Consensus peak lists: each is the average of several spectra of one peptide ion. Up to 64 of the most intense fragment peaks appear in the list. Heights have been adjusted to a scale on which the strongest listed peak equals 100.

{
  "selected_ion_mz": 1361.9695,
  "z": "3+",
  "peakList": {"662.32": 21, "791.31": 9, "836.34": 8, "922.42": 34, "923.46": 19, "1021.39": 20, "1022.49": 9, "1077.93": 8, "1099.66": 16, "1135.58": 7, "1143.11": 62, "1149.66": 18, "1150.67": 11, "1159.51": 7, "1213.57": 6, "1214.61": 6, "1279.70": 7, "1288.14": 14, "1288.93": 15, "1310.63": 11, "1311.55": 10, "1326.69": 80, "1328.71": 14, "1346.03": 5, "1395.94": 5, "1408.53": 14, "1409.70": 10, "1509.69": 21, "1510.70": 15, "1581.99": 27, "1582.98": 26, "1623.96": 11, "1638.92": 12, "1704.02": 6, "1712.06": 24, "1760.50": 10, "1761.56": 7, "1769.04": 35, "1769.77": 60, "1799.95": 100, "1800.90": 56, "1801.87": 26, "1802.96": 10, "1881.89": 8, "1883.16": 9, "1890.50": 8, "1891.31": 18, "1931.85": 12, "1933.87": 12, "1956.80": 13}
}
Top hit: [iTRAQ8plex]-SVPTGSHEGGLPNFDPQQYMQTMQQVMENPEFR
ID confidence: 90%
Mods: an iTRAQ 8-plex tag on the N-terminus; Molecular formula: C169[13C]7H267N48[15N]O57S3; Backbone bonds with an ion: 13 of 32; Taxon: Arabidopsis thaliana; Residues whose order the peaks leave open: S1-E8, P12-D15, P16-Q18, Y19-Q21, M23-Q25, P30-E31, F32-R33
Annotated peaks:
mz,ion
1799.95,b15
1326.69,b11
1143.11,y18^2
1800.90,b15 13C
1769.04,b29^2
922.42,y7
1581.99,b26^2
1712.06,b28^2
1509.69,y12
662.32,y5
1021.39,y8
923.46,y7 13C
1149.66,y9 or b19-H2O^2
1099.66,b8
1510.70,y12 13C
1288.14,b21^2
1408.53,y11
1931.85,y15
1409.70,y11 13C
1022.49,y8 13C
791.31,y6
1881.89,b31^2
1213.57,b10

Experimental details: Source organism: Arabidopsis thaliana. Tandem mass spectra were obtained by CID. Expect fragment mass errors of up to 0.5 m/z.